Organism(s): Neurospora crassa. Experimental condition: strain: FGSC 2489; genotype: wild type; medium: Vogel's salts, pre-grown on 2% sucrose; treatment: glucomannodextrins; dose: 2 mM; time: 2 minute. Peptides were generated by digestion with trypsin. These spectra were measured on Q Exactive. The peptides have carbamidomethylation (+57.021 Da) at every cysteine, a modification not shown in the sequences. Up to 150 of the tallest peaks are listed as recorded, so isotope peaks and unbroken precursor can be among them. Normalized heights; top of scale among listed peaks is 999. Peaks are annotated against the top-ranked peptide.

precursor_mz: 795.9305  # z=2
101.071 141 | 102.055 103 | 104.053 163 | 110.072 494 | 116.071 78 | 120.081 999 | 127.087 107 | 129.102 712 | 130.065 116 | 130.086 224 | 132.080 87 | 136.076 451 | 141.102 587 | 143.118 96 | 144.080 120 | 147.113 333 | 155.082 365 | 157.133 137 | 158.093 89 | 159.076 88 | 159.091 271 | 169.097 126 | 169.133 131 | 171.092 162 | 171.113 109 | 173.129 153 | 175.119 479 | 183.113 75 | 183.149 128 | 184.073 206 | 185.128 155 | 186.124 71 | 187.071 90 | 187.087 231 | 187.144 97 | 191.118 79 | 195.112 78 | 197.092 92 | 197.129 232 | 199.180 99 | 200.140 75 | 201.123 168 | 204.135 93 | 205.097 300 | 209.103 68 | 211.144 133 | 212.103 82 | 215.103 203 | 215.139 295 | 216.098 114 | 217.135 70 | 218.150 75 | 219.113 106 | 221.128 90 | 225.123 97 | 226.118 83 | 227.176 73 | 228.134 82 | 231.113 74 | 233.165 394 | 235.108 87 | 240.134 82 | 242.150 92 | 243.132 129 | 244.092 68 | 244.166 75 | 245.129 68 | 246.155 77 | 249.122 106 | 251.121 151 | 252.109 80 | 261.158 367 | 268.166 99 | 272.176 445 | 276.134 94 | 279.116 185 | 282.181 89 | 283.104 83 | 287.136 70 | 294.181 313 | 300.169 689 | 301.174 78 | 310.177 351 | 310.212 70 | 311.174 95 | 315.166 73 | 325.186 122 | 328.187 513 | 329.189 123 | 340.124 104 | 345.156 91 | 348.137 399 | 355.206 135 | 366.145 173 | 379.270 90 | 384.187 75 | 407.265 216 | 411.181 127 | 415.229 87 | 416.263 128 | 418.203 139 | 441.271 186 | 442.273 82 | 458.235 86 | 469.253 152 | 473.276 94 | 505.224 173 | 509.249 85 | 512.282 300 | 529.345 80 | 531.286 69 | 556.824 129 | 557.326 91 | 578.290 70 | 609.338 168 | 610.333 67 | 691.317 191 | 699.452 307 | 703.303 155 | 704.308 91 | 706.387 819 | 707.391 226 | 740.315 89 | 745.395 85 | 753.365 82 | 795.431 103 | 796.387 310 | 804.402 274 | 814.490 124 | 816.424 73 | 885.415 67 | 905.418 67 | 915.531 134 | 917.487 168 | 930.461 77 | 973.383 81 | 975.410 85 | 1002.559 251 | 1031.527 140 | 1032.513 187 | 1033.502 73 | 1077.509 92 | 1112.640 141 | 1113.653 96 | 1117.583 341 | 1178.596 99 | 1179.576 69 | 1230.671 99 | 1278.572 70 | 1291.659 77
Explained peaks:
mz,ion
147.11,y1 +K
218.15,y2 +A
355.21,y3 +H
469.25,y4 +N
745.40,y6 +YI
1031.53,y9 +TNA
1178.60,y10 +F
300.17,b2 +LW
129.10,y1-18
130.09,y1-17
200.14,y2-18
201.12,y2-17
272.18,a2
287.14,internal-TNA
110.07,imm. H
120.08,imm. F
136.08,imm. Y
159.09,imm. W
301.17,b2+i
Possible identities:
- LWLFTNAYINHAK - 90%
Modified residues: none | Molecular formula: C77H111N19O18 | Precursor mass error: +6.9 ppm | Bonds covered: 8 of 12 | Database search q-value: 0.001 | From protein: Pyrimidine 5'-nucleotidase (NCU05264, Q7S8C1) | Taxon: Neurospora crassa | Observed mass: 1589.846 Da | Residues the ladder does not order: L1-W2, T5-A7, Y8-I9